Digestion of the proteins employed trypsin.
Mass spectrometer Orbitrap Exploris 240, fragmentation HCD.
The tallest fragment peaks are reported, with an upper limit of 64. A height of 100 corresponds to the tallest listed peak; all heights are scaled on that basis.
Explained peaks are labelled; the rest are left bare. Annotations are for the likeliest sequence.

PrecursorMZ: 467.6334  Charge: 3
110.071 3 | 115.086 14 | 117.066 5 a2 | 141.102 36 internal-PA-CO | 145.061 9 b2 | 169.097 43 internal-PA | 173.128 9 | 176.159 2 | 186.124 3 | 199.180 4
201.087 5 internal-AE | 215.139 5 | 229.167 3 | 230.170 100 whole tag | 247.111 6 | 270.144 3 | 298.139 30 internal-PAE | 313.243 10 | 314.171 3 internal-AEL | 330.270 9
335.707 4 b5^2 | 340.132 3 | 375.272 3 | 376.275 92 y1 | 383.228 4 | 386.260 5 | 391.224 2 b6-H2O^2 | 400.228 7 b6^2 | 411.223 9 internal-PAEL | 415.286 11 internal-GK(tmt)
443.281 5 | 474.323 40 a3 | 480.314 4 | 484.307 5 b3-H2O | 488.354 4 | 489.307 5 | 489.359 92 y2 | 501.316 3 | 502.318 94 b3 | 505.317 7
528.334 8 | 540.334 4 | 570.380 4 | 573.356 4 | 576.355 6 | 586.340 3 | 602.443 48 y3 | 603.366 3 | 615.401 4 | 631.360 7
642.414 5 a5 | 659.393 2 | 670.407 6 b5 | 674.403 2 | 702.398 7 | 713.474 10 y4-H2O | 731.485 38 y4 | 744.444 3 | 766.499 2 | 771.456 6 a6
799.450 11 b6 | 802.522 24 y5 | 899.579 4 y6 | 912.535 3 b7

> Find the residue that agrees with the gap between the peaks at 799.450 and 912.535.
The residue mass of leucine or isoleucine (L/I) is 113.084, which matches the gap of 113.085.

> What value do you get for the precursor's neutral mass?
1399.878 Da, the result of (m/z minus 1.00728) times 3.

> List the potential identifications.
SGK(tmt)PAELLK(tmt)
Reliability: firm, 99%

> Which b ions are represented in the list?
b2, b3, b5, b6 and b7.

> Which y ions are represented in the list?
y1, y2, y3, y4, y5 and y6.

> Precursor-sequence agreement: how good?
Theory gives m/z 467.6341; the error is then -1.5 ppm.

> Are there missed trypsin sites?
No missed cleavages.